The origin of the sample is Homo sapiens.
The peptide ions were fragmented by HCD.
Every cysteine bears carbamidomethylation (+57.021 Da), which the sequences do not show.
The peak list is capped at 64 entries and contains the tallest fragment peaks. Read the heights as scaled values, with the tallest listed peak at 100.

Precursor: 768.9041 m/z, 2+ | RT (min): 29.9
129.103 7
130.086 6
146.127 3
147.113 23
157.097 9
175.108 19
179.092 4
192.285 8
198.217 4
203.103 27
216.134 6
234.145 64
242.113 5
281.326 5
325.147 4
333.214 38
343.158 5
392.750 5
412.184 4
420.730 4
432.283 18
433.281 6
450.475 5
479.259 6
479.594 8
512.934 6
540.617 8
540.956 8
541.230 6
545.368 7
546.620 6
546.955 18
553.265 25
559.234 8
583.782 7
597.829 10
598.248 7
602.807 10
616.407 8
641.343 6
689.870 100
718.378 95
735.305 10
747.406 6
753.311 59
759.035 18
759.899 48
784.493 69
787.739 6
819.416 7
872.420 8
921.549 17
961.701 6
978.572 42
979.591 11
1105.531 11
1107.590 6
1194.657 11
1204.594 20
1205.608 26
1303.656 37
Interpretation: TGPSSEGHPAALVVSK - near certain
Monoisotopic mass: 1535.7944 Da
Backbone bonds with an ion: 13 of 15
Protein match: Protein FAM234B (FAM234B, A2RU67)
Protein positions: 564-579
Ions assigned: 129.10 [y1-H2O+] | 130.09 [y1-NH3+] | 147.11 [y1+] | 216.13 [y2-H2O+] | 234.15 [y2+] | 242.11 [internal GPS] | 325.15 [b4-H2O+] | 333.21 [y3+] | 343.16 [b4+] | 392.75 [y8++] | 412.18 [b5-H2O+] | 432.28 [y4+] | 541.23 [b6-H2O+] | 545.37 [y5+] | 553.27 [b12++] | 559.23 [b6+] | 597.83 [y12++] | 598.25 [b7-H2O+] | 602.81 [b13++] | 616.41 [y6+] | 641.34 [y13++] | 689.87 [y14++] | 718.38 [y15++] | 735.31 [b8-H2O+] | 753.31 [b8+] | 759.90 [p-H2O++] | 784.49 [y8+] | 921.55 [y9+] | 978.57 [y10+] | 1105.53 [b12+] | 1194.66 [y12+] | 1204.59 [b13+] | 1205.61 [b13+ isotope] | 1303.66 [b14+]